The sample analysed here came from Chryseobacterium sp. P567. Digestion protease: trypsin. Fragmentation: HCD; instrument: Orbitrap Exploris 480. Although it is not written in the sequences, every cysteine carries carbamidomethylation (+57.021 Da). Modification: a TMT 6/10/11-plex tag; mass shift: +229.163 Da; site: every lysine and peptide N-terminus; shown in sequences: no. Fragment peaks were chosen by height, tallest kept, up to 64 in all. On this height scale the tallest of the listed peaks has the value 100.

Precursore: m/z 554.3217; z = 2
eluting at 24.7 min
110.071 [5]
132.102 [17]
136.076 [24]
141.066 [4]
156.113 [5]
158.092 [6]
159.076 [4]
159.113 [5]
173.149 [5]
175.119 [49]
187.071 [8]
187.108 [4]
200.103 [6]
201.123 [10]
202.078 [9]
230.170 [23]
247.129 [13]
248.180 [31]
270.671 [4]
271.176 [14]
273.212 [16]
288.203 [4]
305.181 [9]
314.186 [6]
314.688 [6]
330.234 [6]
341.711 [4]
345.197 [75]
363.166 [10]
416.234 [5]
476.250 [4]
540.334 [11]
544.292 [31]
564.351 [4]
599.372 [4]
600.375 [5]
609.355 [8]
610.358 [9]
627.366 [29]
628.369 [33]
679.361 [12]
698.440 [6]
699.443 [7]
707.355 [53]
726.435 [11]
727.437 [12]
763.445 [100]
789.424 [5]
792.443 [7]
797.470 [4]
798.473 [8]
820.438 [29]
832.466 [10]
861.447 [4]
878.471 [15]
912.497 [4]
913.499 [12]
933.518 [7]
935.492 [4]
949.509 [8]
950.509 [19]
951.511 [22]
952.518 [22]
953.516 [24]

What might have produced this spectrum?
N[Deamidated]AQYIIR, probability 99%

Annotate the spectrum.
m/z 136.076: immonium Y
m/z 158.092: y1-NH3
m/z 175.119: y1
m/z 200.103: AQ internal
m/z 230.170: whole tag
m/z 271.176: y2-NH3
m/z 288.203: y2
m/z 345.197: b1
m/z 363.166: AQY internal
m/z 416.234: b2
m/z 476.250: AQYI internal
m/z 544.292: b3
m/z 564.351: y4
m/z 679.361: a4
m/z 707.355: b4
m/z 763.445: y6
m/z 792.443: a5
m/z 820.438: b5
m/z 933.518: b6

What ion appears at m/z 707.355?
The peak at m/z 707.355 is b4: the first 4 residues (NAQY), charge 1+.

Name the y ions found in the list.
y1, y2, y4 and y6.